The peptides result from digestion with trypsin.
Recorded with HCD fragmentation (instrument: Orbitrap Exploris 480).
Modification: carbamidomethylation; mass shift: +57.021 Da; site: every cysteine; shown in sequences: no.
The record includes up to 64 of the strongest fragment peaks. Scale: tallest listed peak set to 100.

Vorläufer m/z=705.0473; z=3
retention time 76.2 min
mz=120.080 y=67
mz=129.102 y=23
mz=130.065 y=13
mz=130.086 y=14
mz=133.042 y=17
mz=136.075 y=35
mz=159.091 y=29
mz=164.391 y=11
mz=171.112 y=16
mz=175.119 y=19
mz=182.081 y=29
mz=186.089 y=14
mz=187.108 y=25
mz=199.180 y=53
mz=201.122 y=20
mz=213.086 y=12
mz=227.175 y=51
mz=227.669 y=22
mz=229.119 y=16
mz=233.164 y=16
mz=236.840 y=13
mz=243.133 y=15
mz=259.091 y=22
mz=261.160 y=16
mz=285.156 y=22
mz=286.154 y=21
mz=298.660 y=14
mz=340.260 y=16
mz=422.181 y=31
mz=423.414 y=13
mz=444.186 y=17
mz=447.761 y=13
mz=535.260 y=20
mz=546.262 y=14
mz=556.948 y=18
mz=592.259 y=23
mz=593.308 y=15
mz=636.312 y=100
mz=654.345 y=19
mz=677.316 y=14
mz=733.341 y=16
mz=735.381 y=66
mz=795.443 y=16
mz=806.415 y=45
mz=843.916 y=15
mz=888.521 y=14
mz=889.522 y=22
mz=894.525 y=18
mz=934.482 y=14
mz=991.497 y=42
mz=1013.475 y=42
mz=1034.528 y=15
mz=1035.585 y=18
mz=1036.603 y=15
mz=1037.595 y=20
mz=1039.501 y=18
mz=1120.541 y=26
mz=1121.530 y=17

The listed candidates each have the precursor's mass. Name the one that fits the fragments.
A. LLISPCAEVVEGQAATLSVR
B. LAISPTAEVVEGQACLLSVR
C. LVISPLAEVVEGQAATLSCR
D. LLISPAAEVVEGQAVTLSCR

Option D. For the b and y ions, the match counts are 4 for A, 1 for B, 4 for C and 13 for D.

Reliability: near certain, 99%
Ions assigned: 175.119: y1, 422.181: y3, 535.260: y4, 636.312: y5, 735.381: y6, 806.415: y7, 934.482: y8, 991.497: y9, 1120.541: y10, 843.916: y16²⁺, 227.175: b2, 340.260: b3, 894.525: b9, 199.180: a2, 133.042: C(cam) immonium